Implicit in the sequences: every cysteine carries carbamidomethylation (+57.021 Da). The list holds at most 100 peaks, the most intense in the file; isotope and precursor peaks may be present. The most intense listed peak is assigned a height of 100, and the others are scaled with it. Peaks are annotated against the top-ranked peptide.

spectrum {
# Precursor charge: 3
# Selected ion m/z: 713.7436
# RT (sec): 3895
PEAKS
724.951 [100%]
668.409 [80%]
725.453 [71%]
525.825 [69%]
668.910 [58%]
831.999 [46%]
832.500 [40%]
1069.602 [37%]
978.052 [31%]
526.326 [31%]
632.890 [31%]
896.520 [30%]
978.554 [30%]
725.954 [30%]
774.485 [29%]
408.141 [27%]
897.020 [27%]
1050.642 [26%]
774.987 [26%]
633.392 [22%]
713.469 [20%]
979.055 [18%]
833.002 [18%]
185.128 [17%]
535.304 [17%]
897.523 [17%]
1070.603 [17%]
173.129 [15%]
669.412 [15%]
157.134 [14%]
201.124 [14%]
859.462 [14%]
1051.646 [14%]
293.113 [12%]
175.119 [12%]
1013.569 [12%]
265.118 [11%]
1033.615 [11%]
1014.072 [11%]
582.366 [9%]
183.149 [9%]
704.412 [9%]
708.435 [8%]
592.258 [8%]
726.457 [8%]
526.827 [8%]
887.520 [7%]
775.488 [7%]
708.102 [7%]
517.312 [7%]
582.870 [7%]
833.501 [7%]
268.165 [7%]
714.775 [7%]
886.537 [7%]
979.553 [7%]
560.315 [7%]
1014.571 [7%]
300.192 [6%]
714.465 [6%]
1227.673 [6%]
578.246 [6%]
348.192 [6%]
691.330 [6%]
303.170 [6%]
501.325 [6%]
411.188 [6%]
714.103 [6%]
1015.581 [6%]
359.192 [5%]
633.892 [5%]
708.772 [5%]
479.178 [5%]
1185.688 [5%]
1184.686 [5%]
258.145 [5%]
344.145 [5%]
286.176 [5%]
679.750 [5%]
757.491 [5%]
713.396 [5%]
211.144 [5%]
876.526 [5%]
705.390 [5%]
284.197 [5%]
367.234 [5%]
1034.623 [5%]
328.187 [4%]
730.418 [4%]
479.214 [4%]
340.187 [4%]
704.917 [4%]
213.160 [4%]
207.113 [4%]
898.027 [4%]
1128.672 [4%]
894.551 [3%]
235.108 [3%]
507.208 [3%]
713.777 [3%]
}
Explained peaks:
175.119,y_1 +R
501.325,y_4 +GLR
1050.642,y_9
525.825,y_9 2+
582.366,y_10 2+ +I
632.890,y_11 2+ +T
668.409,y_12 2+ +A
724.951,y_13 2+ +I
774.485,y_14 2+ +V
831.999,y_15 2+ +D
896.520,y_16 2+ +E
978.052,y_17 2+ +Y
1013.569,y_18 2+ +A
185.128,b_2 +LA
348.192,b_3 +Y
592.258,b_5 +ED
691.330,b_6 +V
1033.615,y_9-NH3
517.312,y_9-NH3 2+
887.520,y_16-H2O 2+
157.134,a_2
183.149,IP-CO internal
207.113,AY-CO internal
211.144,IP internal
213.160,VI internal
235.108,AY internal
265.118,YE-CO internal
268.165,IAT-H2O internal
284.197,VIA internal
286.176,IAT internal
293.113,YE internal
328.187,DVI internal
344.145,EDV internal
408.141,YED internal
479.178,AYED internal
507.208,YEDV internal
526.326,y_9 2+ 13C
526.827,y_9 2+ 13C2
582.870,y_10 2+ 13C
633.392,y_11 2+ 13C
633.892,y_11 2+ 13C2
668.910,y_12 2+ 13C
669.412,y_12 2+ 13C2
725.453,y_13 2+ 13C
725.954,y_13 2+ 13C2
726.457,y_13 2+ 13C3
774.987,y_14 2+ 13C
775.488,y_14 2+ 13C2
832.500,y_15 2+ 13C
833.002,y_15 2+ 13C2
833.501,y_15 2+ 13C3
897.020,y_16 2+ 13C
897.523,y_16 2+ 13C2
898.027,y_16 2+ 13C3
978.554,y_17 2+ 13C
979.055,y_17 2+ 13C2
979.553,y_17 2+ 13C3
1014.072,y_18 2+ 13C
1014.571,y_18 2+ 13C2
1034.623,y_9-NH3 13C
1051.646,y_9 13C
Call: LAYEDVIATIPPLIEGLRR (secure, 99%)
Elemental formula: C98H163N25O28
Error: -0.5 ppm
Explained intensity: 79%
Neutral mass: 2138.209 Da
Order not shown by the fragments: P11-E15, G16-R18

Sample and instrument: The sample derives from Synechocystis sp. PCC 6803 substr. GT-I. Experimental condition: strain: PCC 6803 substrain GT-I; material: cells; medium: BG-11; setting: turbidostat photobioreactor, artificial day-night light regime, 7% CO2. The peptides come from proteins digested with trypsin. MS2 spectra: HCD, acquired on Q Exactive HF.